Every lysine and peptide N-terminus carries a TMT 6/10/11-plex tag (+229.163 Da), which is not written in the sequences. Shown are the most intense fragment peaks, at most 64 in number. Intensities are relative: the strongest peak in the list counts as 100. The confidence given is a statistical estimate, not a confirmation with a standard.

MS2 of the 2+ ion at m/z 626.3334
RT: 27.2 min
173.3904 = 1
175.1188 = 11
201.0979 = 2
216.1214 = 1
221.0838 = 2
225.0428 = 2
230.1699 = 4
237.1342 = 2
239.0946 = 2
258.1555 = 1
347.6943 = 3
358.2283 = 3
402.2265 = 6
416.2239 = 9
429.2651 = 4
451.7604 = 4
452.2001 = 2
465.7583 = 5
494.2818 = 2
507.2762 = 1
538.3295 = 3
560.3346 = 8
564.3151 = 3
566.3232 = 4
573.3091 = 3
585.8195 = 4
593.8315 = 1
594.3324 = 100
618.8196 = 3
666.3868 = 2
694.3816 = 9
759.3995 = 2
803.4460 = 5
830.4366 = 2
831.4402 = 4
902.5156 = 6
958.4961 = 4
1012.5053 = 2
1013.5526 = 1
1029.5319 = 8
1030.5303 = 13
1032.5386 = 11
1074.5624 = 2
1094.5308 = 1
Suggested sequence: GAAHQHVM[+15.9949]R [99%]
Elemental formula: C49[13C]4H87N18[15N]O14S | Monoisotopic mass: 1250.6505 Da | Matched intensity: 65% | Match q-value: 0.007 | Protein match: GH07301p (CT9987, Q9W0J9) | Organism: Drosophila melanogaster
Interpreted peaks:
- 175.1188: y1
- 230.1699: intact tag
- 258.1555: y2-64
- 347.6943: b5(2+)
- 358.2283: b2
- 416.2239: b6(2+)
- 429.2651: b3
- 465.7583: b7(2+)
- 494.2818: y4-64
- 538.3295: a4
- 566.3232: b4
- 594.3324: p-64(2+)
- 666.3868: a5
- 694.3816: b5
- 759.3995: y6-64
- 803.4460: a6
- 830.4366: y7-64
- 831.4402: b6
- 1013.5526: b8-64

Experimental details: The material is from Drosophila melanogaster. Experimental condition: run type: fraction series; strain: w1118; material: thorax (skeletal muscle), male; mixed conditions: age 1 week and 8 weeks; fraction: 12. The sample was digested using trypsin. Fragmentation: HCD; instrument: Orbitrap Fusion.